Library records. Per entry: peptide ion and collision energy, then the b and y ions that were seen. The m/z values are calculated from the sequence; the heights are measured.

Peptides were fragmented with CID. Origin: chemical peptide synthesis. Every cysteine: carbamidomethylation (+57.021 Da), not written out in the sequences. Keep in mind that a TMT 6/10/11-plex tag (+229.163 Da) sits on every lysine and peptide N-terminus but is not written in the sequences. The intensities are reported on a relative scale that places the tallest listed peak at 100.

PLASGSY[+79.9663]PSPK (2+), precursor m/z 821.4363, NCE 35
376.276 34 y1
440.307 36 b2
450.725 3 y5++
473.328 100 y2
494.241 1 y6++
511.344 66 b3
522.752 1 y7++
560.361 8 y3
566.268 2 y8++
598.376 37 b4
601.786 2 y9++
655.398 21 b5
657.413 71 y4
658.328 21 y10++
742.430 52 b6
900.443 8 y5
985.459 28 b7
987.475 13 y6
1044.496 33 y7
1082.512 4 b8
1131.528 39 y8
1169.544 21 b9
1202.566 24 y9
1266.597 12 b10
1315.650 6 y10

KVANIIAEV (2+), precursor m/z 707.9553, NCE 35
436.292 45 b4++
492.834 100 b5++
549.376 73 b6++
584.895 76 b7++
587.428 5 b1
649.416 100 b8++
658.377 9 y6
686.497 4 b2
757.534 3 b3
871.577 5 b4
984.661 10 b5
1097.745 7 b6
1168.782 5 b7

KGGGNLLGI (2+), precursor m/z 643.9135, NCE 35
436.771 24 b5++
493.313 77 b6++
549.855 100 b7++
578.366 32 b8++
586.356 2 y6
587.428 22 b1
872.535 3 b5
985.620 3 b6

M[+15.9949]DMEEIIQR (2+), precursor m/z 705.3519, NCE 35
303.178 4 y2
377.206 9 b1
394.219 1 y6++
416.262 7 y3
492.233 50 b2
529.346 59 y4
623.273 9 b3
658.388 40 y5
752.316 25 b4
787.431 9 y6
881.358 41 b5
918.471 100 y7
994.442 24 b6
1033.498 23 y8
1107.526 20 b7
1235.585 14 b8

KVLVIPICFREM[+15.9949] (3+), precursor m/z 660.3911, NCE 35
294.218 8 b1++
343.752 23 b2++
400.294 54 b3++
436.194 12 y6++
449.828 100 b4++
484.720 23 y7++
506.370 96 b5++
541.262 4 y8++
554.897 4 b6++
598.265 4 y4
611.439 27 b7++
691.454 4 b8++
758.296 12 y5
799.581 4 b3
871.380 8 y6
898.649 15 b4
968.433 77 y7
1011.733 19 b5
1081.517 12 y8
1180.585 8 y9

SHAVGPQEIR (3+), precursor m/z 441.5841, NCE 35
175.119 5 y1
227.634 22 b2++
263.153 51 b3++
273.156 1 y4++
288.203 34 y2
312.687 55 b4++
317.202 1 b1
321.682 56 y5++
341.198 51 b5++
350.193 35 y6++
389.724 7 b6++
399.727 23 y7++
417.246 11 y3
435.246 12 y8++
453.753 6 b7++
454.261 46 b2
518.275 59 b8++
525.298 55 b3
545.304 10 y4
574.817 4 b9++
624.367 31 b4
642.357 36 y5
681.388 18 b5
699.378 100 y6
798.447 13 y7
869.484 1 y8

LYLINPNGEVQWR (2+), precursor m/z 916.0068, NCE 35
343.254 26 b1
489.257 5 y3
506.318 53 b2
588.325 23 y4
619.402 79 b3
732.486 65 b4
774.389 12 y6
846.529 77 b5
888.432 12 y7
943.581 5 b6
985.485 93 y8
1057.624 5 b7
1099.528 100 y9
1114.646 5 b8
1212.612 51 y10
1243.688 16 b9
1325.696 30 y11
1342.757 7 b10
1470.815 7 b11
1488.759 35 y12
1656.895 5 b12

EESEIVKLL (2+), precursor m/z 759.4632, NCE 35
359.213 11 b1
472.323 1 y6++
488.255 17 b2
515.839 2 y7++
575.287 6 b3
580.360 10 y8++
602.444 21 y3
637.374 100 b7++
693.916 97 b8++
701.512 17 y4
704.330 27 b4
814.596 15 y5
817.414 23 b5
916.482 23 b6
943.639 6 y6
1030.671 22 y7
1159.714 13 y8

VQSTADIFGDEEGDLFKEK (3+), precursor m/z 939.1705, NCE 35
329.239 4 b1
376.276 37 y1
431.792 12 y3++
457.297 9 b2
505.318 16 y2
544.329 6 b3
561.868 97 y5++
619.381 13 y6++
645.377 8 b4
647.892 26 y7++
712.414 18 y8++
716.414 6 b5
776.935 100 y9++
831.441 77 b6
834.448 27 y10++
862.576 30 y3
862.959 13 y11++
944.525 10 b7
993.035 47 y13++
1009.645 16 y4
1050.549 21 y14++
1086.067 10 y15++
1091.593 21 b8
1122.729 10 y5
1136.591 1 y16++
1148.615 4 b9
1156.097 18 b17++
1180.107 27 y17++
1220.618 38 b18++
1237.756 3 y6
1244.136 17 y18++
1263.642 43 b10
1294.777 16 y7
1392.684 7 b11
1423.820 2 y8
1521.727 7 b12
1552.862 3 y9
1693.775 18 b14
1724.911 4 y11
1806.859 1 b15
1871.979 3 y12
1953.928 2 b16